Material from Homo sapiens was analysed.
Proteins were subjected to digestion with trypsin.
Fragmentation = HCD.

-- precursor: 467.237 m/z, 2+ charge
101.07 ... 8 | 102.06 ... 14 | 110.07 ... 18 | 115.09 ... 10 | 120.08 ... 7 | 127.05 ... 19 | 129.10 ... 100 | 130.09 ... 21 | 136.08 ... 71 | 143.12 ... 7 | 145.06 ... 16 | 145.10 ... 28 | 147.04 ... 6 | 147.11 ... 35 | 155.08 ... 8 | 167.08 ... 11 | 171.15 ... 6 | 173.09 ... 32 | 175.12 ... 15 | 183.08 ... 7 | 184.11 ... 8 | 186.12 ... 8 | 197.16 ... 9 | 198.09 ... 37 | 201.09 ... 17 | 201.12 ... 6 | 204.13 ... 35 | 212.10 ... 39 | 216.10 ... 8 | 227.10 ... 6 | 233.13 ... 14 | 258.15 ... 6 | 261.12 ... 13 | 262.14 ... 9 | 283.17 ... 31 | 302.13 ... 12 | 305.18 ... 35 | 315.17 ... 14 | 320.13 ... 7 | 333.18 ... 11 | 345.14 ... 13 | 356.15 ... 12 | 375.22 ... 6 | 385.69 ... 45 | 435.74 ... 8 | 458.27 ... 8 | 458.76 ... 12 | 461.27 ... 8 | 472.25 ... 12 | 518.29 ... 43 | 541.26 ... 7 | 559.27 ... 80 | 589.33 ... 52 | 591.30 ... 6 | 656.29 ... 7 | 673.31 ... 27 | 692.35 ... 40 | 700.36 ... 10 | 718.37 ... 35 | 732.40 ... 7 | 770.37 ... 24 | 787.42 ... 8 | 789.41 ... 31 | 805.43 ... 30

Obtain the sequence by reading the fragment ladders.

Neutral precursor mass: 932.459 Da, from m/z 467.237 at charge 2+.

y series, read from the C-terminus, beginning at water plus a proton (19.018):
y1 147.11: +128.09 = K
y2 204.13: +57.02 = G
y3 305.18: +101.05 = T
y(n) 461.27: +156.09 = tentatively R, or G + V, order unknown
y(n) 518.29: +57.02 = G
y(n) 589.33: +71.04 = A
y(n) 718.37: +129.04 = E
y(n) 789.41: +71.04 = A
End of the y ladder to MH+: 144.06 = tentatively G + S, order unknown

b ions in order from the N-terminus, measured from a proton (1.007):
b(n) 145.06: +144.05 = tentatively G + S, order unknown
b(n) 216.10: +71.04 = A
b(n) 345.14: +129.04 = E

Sequence with mass gaps: <gap 144.05>AEAG<gap 156.09>TGK.

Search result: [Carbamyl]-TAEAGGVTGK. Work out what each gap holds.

- [Carbamyl]-T: calculated 144.053, observed 144.05
- GV: calculated 156.090, observed 156.09
Its calculated mass is 932.456 Da, and the precursor gives 932.459.

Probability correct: 0.99
What each peak is:
147.11 y(1)
204.13 y(2)
305.18 y(3)
461.27 y(5)
518.29 y(6)
589.33 y(7)
718.37 y(8)
789.41 y(9)
145.06 b(1)
216.10 b(2)
345.14 b(3)
129.10 y(1)-H2O
130.09 y(1)-NH3
186.12 y(2)-H2O
700.36 y(8)-H2O
198.09 b(2)-H2O
258.15 internal-GVT
315.17 internal-GGVT
102.06 immonium E